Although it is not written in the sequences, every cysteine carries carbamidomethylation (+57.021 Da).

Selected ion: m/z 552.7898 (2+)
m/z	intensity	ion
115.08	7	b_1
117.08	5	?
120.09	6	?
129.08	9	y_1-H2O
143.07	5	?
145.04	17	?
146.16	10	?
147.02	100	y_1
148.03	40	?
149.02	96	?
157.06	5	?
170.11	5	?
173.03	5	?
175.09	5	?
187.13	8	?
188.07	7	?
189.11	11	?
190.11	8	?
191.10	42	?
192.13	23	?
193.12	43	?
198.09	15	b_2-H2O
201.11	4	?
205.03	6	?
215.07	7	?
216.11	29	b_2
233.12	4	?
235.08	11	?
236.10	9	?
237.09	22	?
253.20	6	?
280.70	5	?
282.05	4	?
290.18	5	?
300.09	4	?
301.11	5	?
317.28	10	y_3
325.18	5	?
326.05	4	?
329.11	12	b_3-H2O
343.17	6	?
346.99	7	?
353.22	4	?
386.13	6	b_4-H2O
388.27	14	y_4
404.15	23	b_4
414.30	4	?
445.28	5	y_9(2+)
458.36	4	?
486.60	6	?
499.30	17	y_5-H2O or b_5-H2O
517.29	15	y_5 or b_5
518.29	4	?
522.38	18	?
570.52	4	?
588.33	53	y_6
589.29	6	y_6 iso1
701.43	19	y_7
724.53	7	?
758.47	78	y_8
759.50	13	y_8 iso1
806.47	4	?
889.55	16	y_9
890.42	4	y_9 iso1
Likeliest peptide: [Carbamyl]-ATMGIAEAGLK
Est. probability: 0.80
Next best: something else (confidence 0.20)

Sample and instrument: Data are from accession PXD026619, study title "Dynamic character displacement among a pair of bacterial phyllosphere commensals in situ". The study covers Rhizobium sp. Leaf68 and Sphingomonas sp. Leaf257. Cell pellets lysed in urea with sonication, reduced, alkylated, trypsin digested, C18 desalted; analysed by nanoUPLC on Orbitrap Fusion Tribrid, 3% ACN/0.1% FA resolubilization. Digestion was done with trypsin. The instrument was Orbitrap Fusion, and the fragmentation method was HCD. Low-resolution MS/MS; allow 0.5 m/z on fragment masses.